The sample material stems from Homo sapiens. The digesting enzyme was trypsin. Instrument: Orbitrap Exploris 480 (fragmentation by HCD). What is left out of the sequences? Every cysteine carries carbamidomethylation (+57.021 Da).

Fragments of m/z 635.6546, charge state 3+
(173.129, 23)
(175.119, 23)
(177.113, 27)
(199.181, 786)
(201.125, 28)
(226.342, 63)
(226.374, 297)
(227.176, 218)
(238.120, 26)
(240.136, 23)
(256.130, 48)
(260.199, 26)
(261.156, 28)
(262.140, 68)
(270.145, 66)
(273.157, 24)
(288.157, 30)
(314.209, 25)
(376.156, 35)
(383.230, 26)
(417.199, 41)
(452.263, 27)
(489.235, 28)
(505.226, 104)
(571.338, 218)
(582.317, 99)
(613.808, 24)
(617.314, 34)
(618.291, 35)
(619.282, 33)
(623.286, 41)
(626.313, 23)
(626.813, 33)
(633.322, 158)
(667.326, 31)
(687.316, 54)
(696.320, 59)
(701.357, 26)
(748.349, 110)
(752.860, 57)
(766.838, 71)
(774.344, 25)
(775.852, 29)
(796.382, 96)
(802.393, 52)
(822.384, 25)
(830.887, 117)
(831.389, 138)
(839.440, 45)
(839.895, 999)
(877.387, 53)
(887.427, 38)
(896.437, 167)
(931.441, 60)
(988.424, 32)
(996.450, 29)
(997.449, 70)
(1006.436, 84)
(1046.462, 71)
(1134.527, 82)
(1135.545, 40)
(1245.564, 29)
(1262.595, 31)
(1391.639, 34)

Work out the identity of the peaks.
262.140,y2 +DK
505.226,y5 +GGE
633.322,y6 +K
748.349,y7 +N[Deamidated]
877.387,y8 +E
1006.436,y9 +E
1134.527,y10 +K
1262.595,y11 +Q
1391.639,y12 +E
696.320,y12++
752.860,y13++ +I
796.382,y14++ +S
839.895,y15++ +S
896.437,y16++ +I
227.176,b2 +II
314.209,b3 +S
988.424,y9-H2O
1245.564,y11-NH3
623.286,y11-NH3++
687.316,y12-H2O++
830.887,y15-H2O++
831.389,y15-NH3++
887.427,y16-H2O++
383.230,b4-H2O
199.181,a2
173.129,IS-CO internal
201.125,IS internal
270.145,ISS-H2O internal
288.157,ISS internal
417.199,SSIE internal

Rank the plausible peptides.
IISSIEQKEEN[Deamidated]KGGEDK (99%)

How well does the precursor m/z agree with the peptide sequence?
Calculated m/z 635.6531 implies an error of +2.4 ppm.

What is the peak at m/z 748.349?
The identity of the m/z 748.349 peak is y7: the last 7 residues (NKGGEDK), charge 1+.